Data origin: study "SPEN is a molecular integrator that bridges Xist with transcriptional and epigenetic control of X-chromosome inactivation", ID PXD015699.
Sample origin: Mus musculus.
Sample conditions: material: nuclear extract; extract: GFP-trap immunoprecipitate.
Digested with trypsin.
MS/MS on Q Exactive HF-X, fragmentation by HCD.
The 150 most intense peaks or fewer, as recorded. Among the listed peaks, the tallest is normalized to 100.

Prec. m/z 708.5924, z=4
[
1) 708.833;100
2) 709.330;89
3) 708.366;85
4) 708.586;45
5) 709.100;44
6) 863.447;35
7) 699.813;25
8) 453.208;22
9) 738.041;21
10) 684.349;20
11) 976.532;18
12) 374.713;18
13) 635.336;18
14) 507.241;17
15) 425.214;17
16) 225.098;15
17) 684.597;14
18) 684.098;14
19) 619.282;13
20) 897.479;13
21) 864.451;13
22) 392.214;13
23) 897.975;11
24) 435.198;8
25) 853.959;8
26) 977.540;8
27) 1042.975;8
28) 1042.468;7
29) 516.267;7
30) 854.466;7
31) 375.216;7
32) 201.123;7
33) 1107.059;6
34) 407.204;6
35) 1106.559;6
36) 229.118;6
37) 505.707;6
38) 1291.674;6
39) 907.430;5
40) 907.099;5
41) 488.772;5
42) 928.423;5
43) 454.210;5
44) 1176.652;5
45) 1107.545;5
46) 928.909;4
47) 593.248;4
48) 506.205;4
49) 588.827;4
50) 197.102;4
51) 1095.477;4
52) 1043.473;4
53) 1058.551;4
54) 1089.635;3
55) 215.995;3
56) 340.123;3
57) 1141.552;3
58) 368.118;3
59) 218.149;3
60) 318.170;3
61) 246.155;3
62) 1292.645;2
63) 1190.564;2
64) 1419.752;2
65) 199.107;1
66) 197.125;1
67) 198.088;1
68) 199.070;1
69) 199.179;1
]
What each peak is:
m/z 863.447: b8
m/z 976.532: b9
m/z 619.282: y4
m/z 864.451: b8 iso1
m/z 977.540: b9 iso1
m/z 488.772: b9^2
m/z 928.423: y16^2
m/z 1176.652: b11
m/z 588.827: b11^2
Call: LCVDPVHVIVTCNNGSLDVYAWEER, 60% or another sequence or form, 40%
Measured neutral mass: 2830.340 Da